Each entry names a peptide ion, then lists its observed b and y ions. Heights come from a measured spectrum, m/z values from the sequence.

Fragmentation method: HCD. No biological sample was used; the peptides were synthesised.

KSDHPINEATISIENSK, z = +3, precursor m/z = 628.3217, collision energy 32
147.113 | 99 [y1]
216.134 | 39 [b2]
234.145 | 110 [y2]
234.614 | 9 [b4++]
283.140 | 30 [b5++]
331.161 | 97 [b3]
339.682 | 34 [b6++]
348.188 | 201 [y3]
395.719 | 20 [y7++]
396.704 | 123 [b7++]
446.243 | 9 [y8++]
461.225 | 309 [b8++]
468.220 | 411 [b4]
477.230 | 255 [y4]
496.743 | 275 [b9++]
546.283 | 9 [y10++]
547.267 | 159 [b10++]
565.273 | 46 [b5]
590.314 | 238 [y5]
603.809 | 18 [b11++]
647.325 | 17 [b12++]
677.346 | 999 [y6]
678.357 | 403 [b6]
708.372 | 19 [y13++]
776.902 | 11 [y14++]
790.430 | 300 [y7]
792.400 | 86 [b7]
868.926 | 21 [b16++]
877.931 | 13 [y16++]
891.478 | 308 [y8]
921.442 | 93 [b8]
962.515 | 95 [y9]
992.480 | 111 [b9]
1091.558 | 22 [y10]
1093.527 | 96 [b10]
1205.601 | 35 [y11]
1206.611 | 40 [b11]
1415.738 | 10 [y13]

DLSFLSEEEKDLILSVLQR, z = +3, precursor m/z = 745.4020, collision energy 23
175.119 | 230 [y1]
229.118 | 321 [b2]
316.150 | 164 [b3]
416.262 | 193 [y3]
515.330 | 423 [y4]
602.362 | 999 [y5]
647.296 | 274 [b11++]
703.838 | 519 [b12++]
715.446 | 694 [y6]
760.380 | 778 [b13++]
816.922 | 361 [b14++]
829.952 | 240 [y14++]
886.494 | 265 [y15++]
1003.544 | 774 [y17++]
1406.669 | 359 [b12]

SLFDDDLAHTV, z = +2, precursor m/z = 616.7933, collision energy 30
110.071 | 93 [H immonium]
118.086 | 11 [y1]
201.123 | 999 [b2]
219.134 | 68 [y2]
348.192 | 81 [b3]
356.193 | 539 [y3]
427.230 | 220 [y4]
463.219 | 30 [b4]
507.730 | 66 [b9++]
516.735 | 211 [y9++]
540.314 | 139 [y5]
573.277 | 12 [y10++]
578.246 | 40 [b5]
655.341 | 160 [y6]
770.368 | 384 [y7]
877.394 | 7 [b8]
885.395 | 674 [y8]
1014.453 | 224 [b9]
1032.463 | 983 [y9]

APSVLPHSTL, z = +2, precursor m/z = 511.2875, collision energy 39
132.102 | 48 [y1]
169.097 | 308 [b2]
233.150 | 84 [y2]
256.129 | 126 [b3]
320.182 | 19 [y3]
334.192 | 6 [y6++]
351.700 | 13 [b7++]
355.198 | 34 [b4]
457.241 | 362 [y4]
475.769 | 59 [y9++]
554.293 | 999 [y5]
565.334 | 9 [b6]
667.377 | 177 [y6]
702.393 | 11 [b7]
766.446 | 42 [y7]
853.478 | 133 [y8]
950.531 | 8 [y9]

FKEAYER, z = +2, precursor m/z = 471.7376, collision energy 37
175.119 | 246 [y1]
276.171 | 59 [b2]
304.162 | 33 [y2]
398.203 | 62 [y6++]
405.213 | 37 [b3]
467.225 | 83 [y3]
476.250 | 2 [b4]
538.262 | 378 [y4]
667.305 | 999 [y5]
795.400 | 121 [y6]

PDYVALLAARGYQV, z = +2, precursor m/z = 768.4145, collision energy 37
213.087 | 999 [b2]
246.145 | 32 [y2]
376.150 | 751 [b3]
475.219 | 135 [b4]
546.256 | 131 [b5]
622.331 | 54 [y5]
659.340 | 54 [b6]
693.368 | 121 [y6]
764.405 | 340 [y7]
877.489 | 418 [y8]
990.573 | 369 [y9]
1061.610 | 679 [y10]
1127.621 | 12 [b11]
1160.679 | 179 [y11]
1323.742 | 103 [y12]
1438.769 | 71 [y13]

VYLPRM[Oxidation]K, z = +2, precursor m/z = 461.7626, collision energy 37
147.113 | 20 [y1]
263.139 | 718 [b2]
274.155 | 151 [y4++]
294.148 | 29 [y2]
330.697 | 88 [y5++]
376.223 | 8 [b3]
412.228 | 34 [y6++]
450.249 | 30 [y3]
547.302 | 999 [y4]
629.377 | 13 [b5]
660.386 | 477 [y5]
823.449 | 219 [y6]

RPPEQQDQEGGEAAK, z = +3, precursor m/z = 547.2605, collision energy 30
147.113 | 236 [y1]
218.150 | 438 [y2]
254.161 | 517 [b2]
304.661 | 205 [b5++]
426.204 | 239 [b7++]
475.251 | 179 [y5]
480.257 | 454 [b4]
490.233 | 302 [b8++]
532.273 | 999 [y6]
554.755 | 195 [b9++]
608.315 | 453 [b5]
661.315 | 833 [y7]
736.374 | 215 [b6]
789.374 | 219 [y8]
851.401 | 244 [b7]
904.401 | 413 [y9]

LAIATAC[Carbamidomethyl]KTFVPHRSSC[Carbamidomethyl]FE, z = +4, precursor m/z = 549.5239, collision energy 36
148.060 | 260 [y1]
185.128 | 800 [b2]
295.129 | 132 [y2]
298.213 | 42 [b3]
455.159 | 16 [y3]
461.695 | 44 [y7++]
498.910 | 9 [y12+++]
510.222 | 243 [y8++]
552.254 | 9 [y13+++]
559.756 | 10 [y9++]
609.615 | 22 [y15+++]
633.290 | 83 [y10++]
633.294 | 83 [y16+++]
683.814 | 8 [y11++]
747.862 | 66 [y12++]
785.325 | 117 [y6]
827.877 | 47 [y13++]
863.395 | 49 [y14++]
913.919 | 62 [y15++]
922.384 | 132 [y7]
949.438 | 108 [y16++]
1019.436 | 999 [y8]
1118.505 | 97 [y9]
1265.573 | 99 [y10]
1366.621 | 128 [y11]
1494.716 | 24 [y12]
1725.784 | 8 [y14]

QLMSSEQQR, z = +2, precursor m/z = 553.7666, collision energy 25
175.119 | 93 [y1]
242.150 | 367 [b2]
303.178 | 125 [y2]
367.675 | 125 [y6++]
373.190 | 150 [b3]
431.236 | 186 [y3]
433.195 | 282 [y7++]
560.279 | 223 [y4]
647.311 | 530 [y5]
734.343 | 985 [y6]
865.383 | 999 [y7]
978.467 | 82 [y8]

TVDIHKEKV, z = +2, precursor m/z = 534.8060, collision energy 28
201.123 | 491 [b2]
246.181 | 126 [y2]
316.150 | 495 [b3]
375.224 | 77 [y3]
377.235 | 176 [y6++]
429.234 | 42 [b4]
434.748 | 520 [y7++]
476.267 | 647 [b8++]
484.282 | 153 [y8++]
503.319 | 182 [y4]
566.293 | 76 [b5]
640.378 | 436 [y5]
694.388 | 46 [b6]
753.462 | 223 [y6]
823.431 | 97 [b7]
868.489 | 999 [y7]

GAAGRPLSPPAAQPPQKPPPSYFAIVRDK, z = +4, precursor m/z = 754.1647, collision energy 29
129.066 | 53 [b2]
147.113 | 53 [y1]
200.103 | 42 [b3]
257.124 | 26 [b4]
351.219 | 31 [y6++]
355.701 | 18 [b8++]
404.227 | 162 [b9++]
413.226 | 41 [b5]
424.753 | 93 [y7++]
452.754 | 143 [b10++]
488.272 | 284 [b11++]
506.285 | 29 [y8++]
517.309 | 85 [y4]
523.791 | 289 [b12++]
581.658 | 18 [y15+++]
587.820 | 219 [b13++]
598.327 | 24 [y10++]
614.009 | 535 [y16+++]
623.362 | 49 [b7]
630.393 | 91 [y5]
636.346 | 46 [b14++]
695.380 | 130 [y12++]
701.430 | 154 [y6]
710.394 | 411 [b8]
759.427 | 30 [y13++]
768.755 | 109 [y21+++]
848.499 | 102 [y7]
871.983 | 183 [y15++]
920.509 | 999 [y16++]
975.537 | 130 [b11]
1046.574 | 189 [b12]
1083.576 | 33 [b22++]
1104.102 | 49 [y20++]
1174.633 | 276 [b13]
1292.700 | 30 [y11]
1389.753 | 132 [y12]

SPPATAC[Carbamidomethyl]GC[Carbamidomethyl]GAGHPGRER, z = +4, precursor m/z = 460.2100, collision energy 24
175.119 | 17 [y1]
185.092 | 180 [b2]
270.144 | 32 [y7+++]
282.145 | 24 [b3]
293.823 | 22 [y8+++]
307.672 | 23 [y5++]
312.830 | 26 [y9+++]
353.182 | 32 [b4]
366.174 | 82 [y10+++]
385.181 | 64 [y11+++]
404.712 | 157 [y7++]
438.524 | 169 [y12+++]
440.231 | 106 [y8++]
454.230 | 174 [b5]
462.203 | 44 [y13+++]
468.742 | 851 [y9++]
525.267 | 160 [b6]
548.757 | 278 [y10++]
551.916 | 999 [y16+++]
577.268 | 602 [y11++]
584.267 | 21 [y17+++]
657.283 | 155 [y12++]
685.297 | 71 [b7]
692.802 | 70 [y13++]
742.319 | 67 [b8]
743.325 | 150 [y14++]
778.844 | 58 [y15++]